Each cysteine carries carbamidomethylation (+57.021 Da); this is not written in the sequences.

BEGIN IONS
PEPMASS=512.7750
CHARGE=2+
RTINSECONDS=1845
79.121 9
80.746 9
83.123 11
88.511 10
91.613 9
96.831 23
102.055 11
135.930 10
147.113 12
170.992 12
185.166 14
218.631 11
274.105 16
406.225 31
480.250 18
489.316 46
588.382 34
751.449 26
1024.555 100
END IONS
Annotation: 147.113 -> y1 +K; 489.316 -> y4 +SRV; 588.382 -> y5 +V; 751.449 -> y6 +Y; 274.105 -> b3 +SGE; 102.055 -> E immonium
Plausible peptides:
- SGEYVSRVK - 0.99
Formula: C44H73N13O15
Intensity explained: 35%
Cleavages seen: 4 of 8
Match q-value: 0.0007
Observed mass: 1023.535 Da

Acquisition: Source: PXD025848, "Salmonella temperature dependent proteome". The specimen is from Salmonella enterica subsp. enterica serovar Typhimurium str. 14028S. The sample: strain: 14028s (NCTC 12023); genotype: wild type; material: whole cell lysate; treatment: growth temperature 20 °C; medium: LB medium. Enzymatic digestion was performed using trypsin. The instrument in this experiment was Q Exactive.